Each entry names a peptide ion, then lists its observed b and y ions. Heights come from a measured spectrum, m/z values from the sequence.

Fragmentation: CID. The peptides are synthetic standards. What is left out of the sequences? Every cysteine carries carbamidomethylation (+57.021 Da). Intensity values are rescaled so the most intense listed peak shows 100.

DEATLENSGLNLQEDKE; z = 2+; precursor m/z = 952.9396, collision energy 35
276.1554:5 [y2] | 316.1139:6 [b3] | 391.1823:23 [y3] | 417.1616:14 [b4] |
520.2249:42 [y4] | 530.2457:12 [b5] | 648.2835:74 [y5] | 659.2883:25 [b6] |
688.3204:3 [y12^2+] | 761.3676:56 [y6] | 773.3312:16 [b7] | 795.3863:44 [y14^2+] |
830.9048:43 [y15^2+] | 860.3632:36 [b8] | 875.4105:100 [y7] | 879.4130:14 [b16^2+] |
895.4261:7 [y16^2+] | 917.3847:13 [b9] | 988.4946:23 [y8] | 1030.4688:34 [b10] |
1045.5160:75 [y9] | 1132.5481:64 [y10] | 1144.5117:24 [b11] | 1246.5909:91 [y11] |
1257.5957:72 [b12] | 1375.6335:83 [y12] | 1385.6543:43 [b13] | 1488.7177:30 [y13] |
1514.6969:25 [b14] | 1589.7654:8 [y14] | 1629.7239:22 [b15] | 1660.8025:1 [y15]

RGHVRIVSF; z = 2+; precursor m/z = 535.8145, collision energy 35
166.0863:9 [y1] | 214.1299:1 [b2] | 225.6322:2 [b4^2+] | 253.1183:9 [y2] |
303.6828:15 [b5^2+] | 311.1896:1 [y5^2+] | 351.1888:5 [b3] | 352.1867:6 [y3] |
360.2248:7 [b6^2+] | 360.7238:3 [y6^2+] | 409.7590:15 [b7^2+] | 429.2532:2 [y7^2+] |
450.2572:5 [b4] | 453.2750:100 [b8^2+] | 457.7640:4 [y8^2+] | 465.2708:3 [y4] |
606.3583:2 [b5] | 621.3719:3 [y5] | 719.4423:1 [b6] | 720.4403:6 [y6] |
818.5107:1 [b7] | 857.4992:6 [y7] | 905.5428:4 [b8] | 914.5207:8 [y8]

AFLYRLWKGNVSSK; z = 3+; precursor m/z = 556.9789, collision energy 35
219.1128:10 [b2] | 234.1448:1 [y2] | 267.6477:1 [y5^2+] | 296.1585:1 [y6^2+] |
321.1768:1 [y3] | 326.1843:1 [b5^2+] | 332.1969:2 [b3] | 360.2060:2 [y7^2+] |
420.2453:1 [y4] | 453.2456:1 [y8^2+] | 475.7660:2 [b7^2+] | 495.2602:1 [b4] |
509.7876:1 [y9^2+] | 534.2882:3 [y5] | 568.3242:1 [b9^2+] | 587.8382:3 [y10^2+] |
591.3097:18 [y6] | 625.3456:1 [b10^2+] | 651.3613:2 [b5] | 669.3699:33 [y11^2+] |
718.3959:7 [b12^2+] | 719.4046:8 [y7] | 725.9119:100 [y12^2+] | 761.9119:3 [b13^2+] |
764.4454:4 [b6] | 799.4461:7 [y13^2+] | 905.4839:1 [y8] | 950.5247:7 [b7] |
1018.5680:1 [y9] | 1078.6196:1 [b8] | 1174.6691:1 [y10]

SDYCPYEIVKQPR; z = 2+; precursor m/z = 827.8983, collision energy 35
272.1717:9 [y2] | 366.1296:8 [b3] | 370.7425:1 [y6^2+] | 400.2303:15 [y3] |
435.2638:3 [y7^2+] | 516.7955:2 [y8^2+] | 526.1602:5 [b4] | 528.3253:20 [y4] |
565.3218:24 [y9^2+] | 623.2130:1 [b5] | 627.3937:28 [y5] | 628.2868:9 [b10^2+] |
645.3372:27 [y10^2+] | 692.3161:1 [b11^2+] | 726.8688:97 [y11^2+] | 740.4777:25 [y6] |
740.8425:25 [b12^2+] | 784.3823:4 [y12^2+] | 786.2763:3 [b6] | 869.5203:15 [y7] |
915.3189:4 [b7] | 1028.4030:6 [b8] | 1032.5836:8 [y8] | 1127.4714:6 [b9] |
1129.6365:100 [y9] | 1255.5664:1 [b10] | 1289.6671:5 [y10] | 1383.6249:8 [b11] |
1452.7303:1 [y11] | 1480.6777:1 [b12]

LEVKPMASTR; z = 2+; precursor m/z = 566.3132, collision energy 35
175.1190:3 [y1] | 243.1339:18 [b2] | 276.1666:2 [y2] | 283.1418:1 [y5^2+] |
284.1787:1 [b5^2+] | 331.6682:3 [y6^2+] | 342.2024:8 [b3] | 363.1987:2 [y3] |
385.2175:1 [b7^2+] | 395.7156:9 [y7^2+] | 428.7335:3 [b8^2+] | 434.2358:2 [y4] |
445.2498:40 [y8^2+] | 470.2973:3 [b4] | 479.2573:1 [b9^2+] | 509.7711:7 [y9^2+] |
662.3290:100 [y6] | 698.3906:2 [b6] | 769.4277:1 [b7] | 790.4240:12 [y7] |
856.4597:2 [b8] | 889.4924:12 [y8] | 957.5074:5 [b9] | 1018.5350:1 [y9]